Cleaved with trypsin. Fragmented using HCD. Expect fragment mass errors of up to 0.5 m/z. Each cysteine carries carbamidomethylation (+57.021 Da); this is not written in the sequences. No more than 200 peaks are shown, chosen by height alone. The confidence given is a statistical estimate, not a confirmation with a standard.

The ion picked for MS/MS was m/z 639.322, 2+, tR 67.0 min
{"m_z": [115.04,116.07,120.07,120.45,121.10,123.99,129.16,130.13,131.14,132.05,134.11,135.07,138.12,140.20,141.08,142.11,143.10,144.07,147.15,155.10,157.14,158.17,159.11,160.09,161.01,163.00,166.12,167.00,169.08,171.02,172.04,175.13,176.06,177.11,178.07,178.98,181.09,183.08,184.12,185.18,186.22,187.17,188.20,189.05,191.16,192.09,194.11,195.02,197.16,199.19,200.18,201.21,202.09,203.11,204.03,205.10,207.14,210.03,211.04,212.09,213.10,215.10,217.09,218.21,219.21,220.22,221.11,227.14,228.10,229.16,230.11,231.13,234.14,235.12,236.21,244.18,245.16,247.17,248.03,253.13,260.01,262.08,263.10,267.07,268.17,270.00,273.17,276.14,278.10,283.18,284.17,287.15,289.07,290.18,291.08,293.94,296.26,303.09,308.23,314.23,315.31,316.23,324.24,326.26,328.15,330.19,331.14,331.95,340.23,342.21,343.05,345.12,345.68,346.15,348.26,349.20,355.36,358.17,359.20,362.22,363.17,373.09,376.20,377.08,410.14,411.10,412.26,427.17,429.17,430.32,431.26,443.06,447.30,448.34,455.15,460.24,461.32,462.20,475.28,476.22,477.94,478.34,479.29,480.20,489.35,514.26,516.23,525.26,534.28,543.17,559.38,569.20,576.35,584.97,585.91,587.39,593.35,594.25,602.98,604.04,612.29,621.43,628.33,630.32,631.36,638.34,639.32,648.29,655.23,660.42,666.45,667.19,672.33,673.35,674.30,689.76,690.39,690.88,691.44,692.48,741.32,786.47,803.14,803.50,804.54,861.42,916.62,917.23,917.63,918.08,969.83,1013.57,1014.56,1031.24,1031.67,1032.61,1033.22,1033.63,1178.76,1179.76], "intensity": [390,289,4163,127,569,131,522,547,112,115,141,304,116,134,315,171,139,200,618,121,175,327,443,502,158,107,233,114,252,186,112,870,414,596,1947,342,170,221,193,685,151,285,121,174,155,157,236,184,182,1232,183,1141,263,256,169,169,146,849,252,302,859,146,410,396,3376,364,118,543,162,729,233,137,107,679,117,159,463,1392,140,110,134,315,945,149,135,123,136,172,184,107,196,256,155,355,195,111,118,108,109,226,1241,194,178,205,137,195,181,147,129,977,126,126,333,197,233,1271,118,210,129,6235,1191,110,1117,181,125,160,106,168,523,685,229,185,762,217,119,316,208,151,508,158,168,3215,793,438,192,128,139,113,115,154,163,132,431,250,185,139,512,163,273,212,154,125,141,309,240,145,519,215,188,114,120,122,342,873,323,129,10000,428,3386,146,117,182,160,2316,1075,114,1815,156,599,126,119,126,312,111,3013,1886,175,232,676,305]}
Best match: VFDILPDESSR (0.99)
Modifications: none
Matched intensity: 51%
Bond coverage: 10 of 10
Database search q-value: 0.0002
Precursor neutral mass: 1276.629 Da
Residues whose order the peaks leave open: none
Ion assignments: imm(F) 120.07; y1-NH3 158.17; y1 175.13; a2 219.21; b2-H2O 229.16; y2-NH3 245.16; b2 247.17; y2 262.08; y3 349.20; b3 362.22; b3 isotope 363.17; a4 447.30; y4-H2O 460.24; b4 475.28; b4 isotope 476.22; y4 478.34; y4 isotope 479.29; y5-NH3 576.35; y5 593.35; y5 isotope 594.25; y6-H2O 672.33; y6-NH3 673.35; y6-NH3 isotope 674.30; y6 690.39; y7 803.50; y7 isotope 804.54; y8 916.62; y9-NH3 1014.56; y9 1031.67; y9 isotope 1032.61; y10 1178.76; y10 isotope 1179.76